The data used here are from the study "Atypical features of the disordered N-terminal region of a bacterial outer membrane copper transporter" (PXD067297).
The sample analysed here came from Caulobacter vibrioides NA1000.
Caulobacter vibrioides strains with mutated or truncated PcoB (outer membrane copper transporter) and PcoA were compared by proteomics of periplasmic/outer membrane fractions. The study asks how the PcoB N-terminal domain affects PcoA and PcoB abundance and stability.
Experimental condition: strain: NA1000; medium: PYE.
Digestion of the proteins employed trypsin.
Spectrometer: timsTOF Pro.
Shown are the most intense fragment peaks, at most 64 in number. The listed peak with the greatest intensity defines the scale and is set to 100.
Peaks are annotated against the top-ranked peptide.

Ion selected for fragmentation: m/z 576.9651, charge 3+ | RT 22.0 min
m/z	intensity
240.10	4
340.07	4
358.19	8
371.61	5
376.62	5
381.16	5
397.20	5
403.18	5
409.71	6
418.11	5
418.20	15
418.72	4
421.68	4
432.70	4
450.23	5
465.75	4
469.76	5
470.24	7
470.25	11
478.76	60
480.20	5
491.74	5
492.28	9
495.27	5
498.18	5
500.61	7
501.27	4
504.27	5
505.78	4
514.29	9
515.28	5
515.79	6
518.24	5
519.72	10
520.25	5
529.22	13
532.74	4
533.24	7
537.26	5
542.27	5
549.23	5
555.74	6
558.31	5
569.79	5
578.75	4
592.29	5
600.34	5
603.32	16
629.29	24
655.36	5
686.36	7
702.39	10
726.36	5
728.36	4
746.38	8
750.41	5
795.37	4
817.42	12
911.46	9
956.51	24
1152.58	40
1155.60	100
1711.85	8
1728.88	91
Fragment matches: [(418.20, "y4"), (603.32, "y5"), (702.39, "y6"), (817.42, "y7"), (465.75, "y8^2"), (501.27, "y9^2"), (600.34, "y11^2"), (686.36, "y13^2"), (750.41, "y14^2"), (500.61, "y14^3"), (629.29, "b6"), (728.36, "b7"), (1728.88, "precursor")]
Top candidate: NDKGDVVALDVK[Carbamidomethyl]AGDR
Reliability: high, 90%
Other candidates: -
PTMs: carbamidomethylation on K12
Chemical formula: C71H121N23O27
Precursor mass error: -3.9 ppm
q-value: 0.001
Organism: Caulobacter vibrioides
Neutral mass: 1727.873 Da
Order not shown by the fragments: N1-D2, G4-D5, A13-R16